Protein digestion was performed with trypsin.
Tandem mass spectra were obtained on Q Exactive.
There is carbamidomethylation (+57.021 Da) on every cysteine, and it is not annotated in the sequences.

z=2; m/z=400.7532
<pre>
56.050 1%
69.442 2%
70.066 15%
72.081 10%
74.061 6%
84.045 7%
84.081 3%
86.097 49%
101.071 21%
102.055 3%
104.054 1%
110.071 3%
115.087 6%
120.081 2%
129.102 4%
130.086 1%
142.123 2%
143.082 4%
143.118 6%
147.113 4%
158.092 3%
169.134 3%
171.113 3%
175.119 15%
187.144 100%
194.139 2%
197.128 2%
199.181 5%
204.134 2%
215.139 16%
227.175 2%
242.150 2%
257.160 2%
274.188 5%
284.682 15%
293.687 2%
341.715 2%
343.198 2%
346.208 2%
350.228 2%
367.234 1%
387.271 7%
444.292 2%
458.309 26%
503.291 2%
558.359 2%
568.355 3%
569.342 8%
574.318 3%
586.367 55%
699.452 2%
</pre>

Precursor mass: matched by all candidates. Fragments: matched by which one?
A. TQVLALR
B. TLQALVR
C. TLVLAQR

TLQALVR, labeled B. Compare the matched b and y ions: 3 for A, 10 for B and 6 for C.

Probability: 0.99
Fragment annotation: V immonium (72.081), a1 (74.061), Q-17 immonium (84.045), L/I immonium (86.097), Q immonium (101.071), y1-17 (158.092), y1 (175.119), a2 (187.144), b2-18 (197.128), b2 (215.139), LQ internal (242.150), y2-17 (257.160), y2 (274.188), y5^2 (293.687), y6-17^2 (341.715), b3 (343.198), y6^2 (350.228), y3 (387.271), y4 (458.309), y5-17 (569.342), y5 (586.367), y6 (699.452)